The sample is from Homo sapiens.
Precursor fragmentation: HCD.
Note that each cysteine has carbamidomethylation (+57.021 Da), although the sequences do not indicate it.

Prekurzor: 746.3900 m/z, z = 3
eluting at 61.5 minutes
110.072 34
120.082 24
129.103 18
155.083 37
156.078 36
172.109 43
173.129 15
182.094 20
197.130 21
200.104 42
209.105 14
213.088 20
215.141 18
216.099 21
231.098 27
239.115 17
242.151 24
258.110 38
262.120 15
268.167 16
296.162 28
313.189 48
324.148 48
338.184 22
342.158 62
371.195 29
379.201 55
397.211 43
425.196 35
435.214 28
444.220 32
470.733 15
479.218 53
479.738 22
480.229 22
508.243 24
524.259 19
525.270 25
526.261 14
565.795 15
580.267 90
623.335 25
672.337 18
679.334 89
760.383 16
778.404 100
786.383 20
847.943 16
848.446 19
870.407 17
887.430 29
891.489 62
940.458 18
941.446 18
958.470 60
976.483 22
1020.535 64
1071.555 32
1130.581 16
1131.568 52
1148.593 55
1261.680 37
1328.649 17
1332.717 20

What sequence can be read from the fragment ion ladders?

The precursor at m/z 746.3900, charge 3+, has a neutral mass of 2236.148 Da.

The y series is read from the C-terminus and starts from water plus a proton (19.018):
y1 156.078: +137.060 = H
y2 342.158: +186.080 = W
y3 479.218: +137.060 = H
y4 580.267: +101.049 = T
y5 679.334: +99.067 = V
y6 778.404: +99.070 = V
y7 891.489: +113.085 = L/I
y8 1020.535: +129.046 = E
y9 1148.593: +128.058 = Q
y10 1261.680: +113.087 = L/I
y11 1332.717: +71.037 = A
Last y ion to whole peptide (MH+): 904.44 = a gap of unknown composition

b ladder, read from the N-terminal end, beginning with a proton (1.007):
b2 200.104: +199.097 = a gap that may be A + Q (this step gives no order)
b3 313.189: +113.085 = L/I
b ion 976.483: +663.294 = a gap of unknown composition

From b 313.189, y 1332.717 and the neutral mass: 592.26 = a gap of unknown composition

Reading, N- to C-terminus: [gap 199.097]L[gap 592.26]ALQELVVTHWH (unresolved stretches are given as masses). L stands for leucine or isoleucine, which have the same mass.

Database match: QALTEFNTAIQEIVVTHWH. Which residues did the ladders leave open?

QA weighs 199.096, for the gap of 199.097.
TEFNT weighs 592.249, for the gap of 592.26.
The peptide's calculated mass is 2236.128 Da.

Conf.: 99%
Peak labels:
m/z 110.072: Imm-H
m/z 120.082: Imm-F
m/z 156.078: y1
m/z 172.109: a2
m/z 182.094: b2-18
m/z 197.130: int LT-18
m/z 200.104: b2
m/z 213.088: int TE-18
m/z 215.141: int LT
m/z 216.099: int NT
m/z 231.098: int TE
m/z 239.115: int TH
m/z 242.151: int IQ
m/z 258.110: int QE
m/z 262.120: int FN
m/z 296.162: b3-17
m/z 313.189: b3
m/z 324.148: y2-18
m/z 338.184: int VTH
m/z 342.158: y2
m/z 371.195: int IQE
m/z 397.211: b4-17
m/z 425.196: int THW
m/z 479.218: y3
m/z 525.270: b5-18
m/z 565.795: y9-18(2+)
m/z 580.267: y4
m/z 672.337: b6-18
m/z 679.334: y5
m/z 778.404: y6
m/z 786.383: b7-18
m/z 847.943: y14(2+)
m/z 848.446: y14(2+) 13C
m/z 887.430: b8-18
m/z 891.489: y7
m/z 958.470: b9-18
m/z 976.483: b9
m/z 1020.535: y8
m/z 1071.555: b10-18
m/z 1130.581: y9-18
m/z 1131.568: y9-17
m/z 1148.593: y9
m/z 1261.680: y10
m/z 1328.649: b12-18
m/z 1332.717: y11